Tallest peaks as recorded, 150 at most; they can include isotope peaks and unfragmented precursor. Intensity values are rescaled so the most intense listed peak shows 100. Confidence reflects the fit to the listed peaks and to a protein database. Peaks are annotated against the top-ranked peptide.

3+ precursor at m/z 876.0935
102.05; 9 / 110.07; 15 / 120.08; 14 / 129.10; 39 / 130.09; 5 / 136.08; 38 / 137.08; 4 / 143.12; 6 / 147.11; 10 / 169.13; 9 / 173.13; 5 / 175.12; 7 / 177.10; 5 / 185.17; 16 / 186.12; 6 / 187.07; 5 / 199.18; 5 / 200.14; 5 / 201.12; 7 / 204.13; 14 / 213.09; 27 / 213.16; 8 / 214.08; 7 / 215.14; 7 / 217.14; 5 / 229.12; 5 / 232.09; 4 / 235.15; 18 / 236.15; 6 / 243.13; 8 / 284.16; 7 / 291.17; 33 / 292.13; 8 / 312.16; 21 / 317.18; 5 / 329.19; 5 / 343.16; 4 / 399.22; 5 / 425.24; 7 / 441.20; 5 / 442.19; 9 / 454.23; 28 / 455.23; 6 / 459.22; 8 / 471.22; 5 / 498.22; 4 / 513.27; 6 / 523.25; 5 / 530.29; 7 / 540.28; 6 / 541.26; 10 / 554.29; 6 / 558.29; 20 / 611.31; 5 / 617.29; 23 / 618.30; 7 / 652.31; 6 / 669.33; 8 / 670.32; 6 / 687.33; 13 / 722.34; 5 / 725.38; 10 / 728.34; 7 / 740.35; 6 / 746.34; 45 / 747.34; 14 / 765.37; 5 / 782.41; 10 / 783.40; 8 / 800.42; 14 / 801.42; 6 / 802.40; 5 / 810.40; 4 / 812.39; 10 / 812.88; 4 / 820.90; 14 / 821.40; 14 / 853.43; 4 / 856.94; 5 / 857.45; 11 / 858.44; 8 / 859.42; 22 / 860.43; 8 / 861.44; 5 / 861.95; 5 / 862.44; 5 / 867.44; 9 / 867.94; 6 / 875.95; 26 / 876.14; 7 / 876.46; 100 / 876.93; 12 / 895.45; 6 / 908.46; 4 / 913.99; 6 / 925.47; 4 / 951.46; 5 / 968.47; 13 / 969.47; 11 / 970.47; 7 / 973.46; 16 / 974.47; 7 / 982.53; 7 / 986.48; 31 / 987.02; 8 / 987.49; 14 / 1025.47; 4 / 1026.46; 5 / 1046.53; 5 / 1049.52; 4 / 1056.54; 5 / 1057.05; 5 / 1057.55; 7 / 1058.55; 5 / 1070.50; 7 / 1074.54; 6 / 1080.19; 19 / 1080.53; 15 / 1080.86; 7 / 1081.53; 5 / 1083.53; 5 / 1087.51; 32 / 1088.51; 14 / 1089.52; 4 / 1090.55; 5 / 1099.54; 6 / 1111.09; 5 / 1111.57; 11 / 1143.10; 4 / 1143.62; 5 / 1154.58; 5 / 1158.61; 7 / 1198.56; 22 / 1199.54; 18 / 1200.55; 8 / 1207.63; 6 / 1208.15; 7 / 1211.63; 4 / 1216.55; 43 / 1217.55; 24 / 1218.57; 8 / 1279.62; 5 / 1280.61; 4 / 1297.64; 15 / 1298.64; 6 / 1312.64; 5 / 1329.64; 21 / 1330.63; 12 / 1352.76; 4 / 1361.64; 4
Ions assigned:
m/z 746.34: y6
m/z 1216.55: y10
m/z 129.10: y1-H2O
m/z 136.08: Y immonium
m/z 291.17: y3
m/z 1087.51: y9
m/z 986.48: b10
m/z 454.23: y4
m/z 213.09: int. PD
m/z 1217.55: y10 iso1
m/z 617.29: y5
m/z 1198.56: b12
m/z 859.42: y7
m/z 1329.64: y11
m/z 312.16: int. PDV
m/z 558.29: b6
m/z 185.17: int. VI-CO
m/z 973.46: y8
m/z 1297.64: b13
m/z 987.49: b10 iso1
m/z 820.90: y14 2+
m/z 800.42: b8
m/z 204.13: y2
m/z 1088.51: y9 iso1
m/z 821.40: y14 2+ iso1
m/z 747.34: y6 iso1
m/z 968.47: b10-H2O
m/z 687.33: b7
m/z 1330.63: y11 iso1
m/z 969.47: b10-H2O iso1
m/z 857.45: b9
m/z 782.41: b8-H2O
m/z 147.11: y1
m/z 812.39: y14-NH3 2+
m/z 541.26: b6-NH3
m/z 102.05: E immonium
m/z 442.19: b5-NH3
m/z 459.22: b5
m/z 783.40: b8-NH3
m/z 243.13: int. EL
m/z 213.16: int. VI
m/z 860.43: y7 iso1
m/z 669.33: b7-H2O
m/z 215.14: int. EL-CO
m/z 618.30: y5 iso1
m/z 728.34: y6-H2O
m/z 970.47: b10-H2O iso2
m/z 201.12: int. VE-CO
m/z 530.29: a6
m/z 214.08: b3-H2O
m/z 1298.64: b13 iso1
m/z 540.28: b6-H2O
m/z 186.12: y2-H2O
m/z 801.42: b8 iso1
m/z 455.23: y4 iso1
m/z 554.29: int. PDVIE
m/z 187.07: int. GE
m/z 441.20: int. EPDV
m/z 229.12: int. VE
m/z 130.09: y1-NH3
m/z 1279.62: b13-H2O
m/z 861.44: y7 iso2
m/z 862.44: y7 iso3
m/z 399.22: int. VELG
m/z 1083.53: b11
m/z 137.08: Y immonium iso1
m/z 232.09: b3
Sequence: SSGLNVELGEPDVIENNIEYYSGK
Est. probability: 0.99
Mods: none; Calculated monoisotopic mass: 2625.2446 Da; Precursor error: +5.4 ppm; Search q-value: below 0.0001; Residues whose order the peaks leave open: S1-G3, L4-N5

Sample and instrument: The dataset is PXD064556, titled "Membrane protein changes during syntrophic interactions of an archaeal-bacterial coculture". Organisms in this study: Nitratidesulfovibrio vulgaris str. Hildenborough and Methanococcus maripaludis S2. Recorded for this sample: treatment: monoculture; material: whole cells; medium: CCMA medium, anaerobic, 37 °C; time: stationary phase. Proteolysis was carried out with trypsin. The instrument in this experiment was Orbitrap Exploris 480; ions were fragmented by HCD.